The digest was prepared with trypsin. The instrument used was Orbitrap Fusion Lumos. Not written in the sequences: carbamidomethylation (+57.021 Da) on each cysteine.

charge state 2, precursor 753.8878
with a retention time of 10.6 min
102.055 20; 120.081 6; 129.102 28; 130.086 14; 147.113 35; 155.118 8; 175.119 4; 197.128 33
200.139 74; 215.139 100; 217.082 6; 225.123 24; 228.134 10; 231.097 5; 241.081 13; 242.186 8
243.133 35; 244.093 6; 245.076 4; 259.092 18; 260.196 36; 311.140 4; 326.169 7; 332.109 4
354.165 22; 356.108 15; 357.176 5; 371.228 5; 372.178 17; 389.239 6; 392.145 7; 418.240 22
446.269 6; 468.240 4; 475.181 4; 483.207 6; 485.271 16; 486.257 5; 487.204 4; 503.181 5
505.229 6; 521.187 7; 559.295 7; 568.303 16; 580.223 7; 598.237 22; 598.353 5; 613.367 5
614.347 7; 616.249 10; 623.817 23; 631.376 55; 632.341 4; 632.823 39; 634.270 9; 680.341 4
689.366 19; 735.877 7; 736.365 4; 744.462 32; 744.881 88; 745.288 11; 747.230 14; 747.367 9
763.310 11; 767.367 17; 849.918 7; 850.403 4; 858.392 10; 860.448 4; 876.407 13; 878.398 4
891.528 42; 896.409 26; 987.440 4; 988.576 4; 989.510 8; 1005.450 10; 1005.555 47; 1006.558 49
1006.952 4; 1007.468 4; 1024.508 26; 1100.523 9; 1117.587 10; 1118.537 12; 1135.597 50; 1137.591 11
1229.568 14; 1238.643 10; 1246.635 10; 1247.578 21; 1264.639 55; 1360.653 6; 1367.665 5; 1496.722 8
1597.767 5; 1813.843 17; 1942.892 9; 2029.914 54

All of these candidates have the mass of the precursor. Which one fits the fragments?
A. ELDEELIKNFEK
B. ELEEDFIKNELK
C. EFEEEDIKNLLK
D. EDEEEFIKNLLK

B, that is, ELEEDFIKNELK.

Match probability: 0.99
Ion assignments: a1 = 102.055, imm. F = 120.081, y1-H2O = 129.102, y1-NH3 = 130.086, y1 = 147.113, a2 = 215.139, internal ED-CO = 217.082, b2-H2O = 225.123, internal EE-CO = 231.097, internal EE-H2O = 241.081, y2-H2O = 242.186, b2 = 243.133, internal NE = 244.093, internal ED = 245.076, internal EE = 259.092, y2 = 260.196, b3-H2O = 354.165, internal NEL = 357.176, y3-H2O = 371.228, b3 = 372.178, y3 = 389.239, internal EDF = 392.145, y7 2+ = 446.269, b4-H2O = 483.207, y4-H2O = 485.271, y4-NH3 = 486.257, internal LEED = 487.204, internal EDFI = 505.229, internal EEDF = 521.187, y9-H2O 2+ = 559.295, y9 2+ = 568.303, b5-H2O = 598.237, y5-H2O = 613.367, y5-NH3 = 614.347, b5 = 616.249, y10-H2O 2+ = 623.817, y5 = 631.376, y10 2+ = 632.823, y11 2+ = 689.366, y6 = 744.462, precursor-H2O 2+ = 744.881, b6 = 763.310, b7-H2O = 858.392, y7 = 891.528, y8 = 1006.558, b9-H2O = 1100.523, y9-H2O = 1117.587, b9 = 1118.537, y9 = 1135.597, b10-H2O = 1229.568, y10-H2O = 1246.635, b10 = 1247.578, y10 = 1264.639, b11 = 1360.653